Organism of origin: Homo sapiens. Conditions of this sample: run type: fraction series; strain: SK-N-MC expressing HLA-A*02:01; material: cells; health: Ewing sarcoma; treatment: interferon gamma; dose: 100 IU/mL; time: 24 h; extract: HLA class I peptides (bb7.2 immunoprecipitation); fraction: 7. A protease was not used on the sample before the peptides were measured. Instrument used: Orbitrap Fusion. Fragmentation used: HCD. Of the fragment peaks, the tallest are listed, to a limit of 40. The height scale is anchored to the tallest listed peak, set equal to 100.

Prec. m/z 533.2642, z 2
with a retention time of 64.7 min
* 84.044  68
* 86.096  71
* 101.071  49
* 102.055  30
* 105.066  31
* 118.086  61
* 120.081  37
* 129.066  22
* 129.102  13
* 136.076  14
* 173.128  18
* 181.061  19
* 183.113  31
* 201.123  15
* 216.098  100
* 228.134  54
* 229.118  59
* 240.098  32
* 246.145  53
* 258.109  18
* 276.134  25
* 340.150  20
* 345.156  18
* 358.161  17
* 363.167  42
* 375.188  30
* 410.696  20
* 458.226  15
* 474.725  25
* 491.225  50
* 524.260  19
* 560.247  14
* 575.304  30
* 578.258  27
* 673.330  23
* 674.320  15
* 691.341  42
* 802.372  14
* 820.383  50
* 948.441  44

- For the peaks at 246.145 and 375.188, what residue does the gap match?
  Observed difference: 129.043. Matching residue: glutamate (E). Residue mass: 129.043.

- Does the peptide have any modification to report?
  No, nothing to report.

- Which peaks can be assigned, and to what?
  Imm-E-H2O	84.044
Imm-L/I	86.096
Imm-Q	101.071
Imm-E	102.055
y1	118.086
Imm-F	120.081
internal SL-CO	173.128
internal SL-H2O	183.113
internal SL	201.123
b2	216.098
y2-H2O	228.134
y2-NH3	229.118
internal EQ-H2O	240.098
y2	246.145
internal EQ	258.109
internal QF	276.134
b3-H2O	345.156
y3-NH3	358.161
b3	363.167
y3	375.188
internal QSLE	458.226
b4	491.225
precursor-H2O 2+	524.260
b5-H2O	560.247
y5	575.304
b5	578.258
b6-H2O	673.330
b6-NH3	674.320
b6	691.341
b7-H2O	802.372
b7	820.383
b8	948.441

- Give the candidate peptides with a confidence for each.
  1) SQFQSLEQV	0.99

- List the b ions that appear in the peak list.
  b2, b3, b4, b5, b6, b7 and b8.

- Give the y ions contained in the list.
  y1, y2, y3 and y5.

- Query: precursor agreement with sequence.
  From the calculated m/z, 533.2642, an error of 0.0 ppm follows.